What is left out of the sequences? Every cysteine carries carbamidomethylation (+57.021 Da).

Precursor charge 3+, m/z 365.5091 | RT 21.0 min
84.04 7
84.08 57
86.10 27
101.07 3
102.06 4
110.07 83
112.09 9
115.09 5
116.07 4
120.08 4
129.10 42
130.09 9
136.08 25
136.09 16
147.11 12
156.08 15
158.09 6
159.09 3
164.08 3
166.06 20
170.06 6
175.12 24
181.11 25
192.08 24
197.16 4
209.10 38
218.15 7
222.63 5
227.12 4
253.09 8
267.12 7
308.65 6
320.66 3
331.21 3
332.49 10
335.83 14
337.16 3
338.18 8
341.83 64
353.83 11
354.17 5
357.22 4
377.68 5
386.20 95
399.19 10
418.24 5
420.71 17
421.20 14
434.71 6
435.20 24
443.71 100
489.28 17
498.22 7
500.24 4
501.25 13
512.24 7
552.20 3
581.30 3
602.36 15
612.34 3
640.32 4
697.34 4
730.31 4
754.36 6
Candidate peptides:
1) AHDGGRYYR (almost certain)
Modified residues: none | Molecular formula: C47H67N17O14 | Monoisotopic mass: 1093.5053 Da | Intensity explained: 55% | Bond coverage: 6 of 8 | Taxon: Homo sapiens | Residues whose order the peaks leave open: G4-R6
Peak assignments:
mz,ion
175.12,y1 +R
338.18,y2 +Y
501.25,y3 +Y
386.20,y6++ +GGR
443.71,y7++ +D
512.24,y8++ +H
341.83,y8+++
209.10,b2 +AH
158.09,y1-NH3
640.32,y4-NH3
320.66,y4-NH3++
697.34,y5-NH3
754.36,y6-NH3
377.68,y6-NH3++
434.71,y7-H2O++
435.20,y7-NH3++
181.11,a2
253.09,HD internal
110.07,imm(H)
112.09,imm(R-NH3)
136.08,imm(Y)

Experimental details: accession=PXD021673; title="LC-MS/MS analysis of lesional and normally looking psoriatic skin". Taxon: Homo sapiens. Experimental condition: material: healthy skin; clinical group: healthy volunteer. Digestion protease: trypsin. How were the spectra acquired? On Q Exactive, using HCD.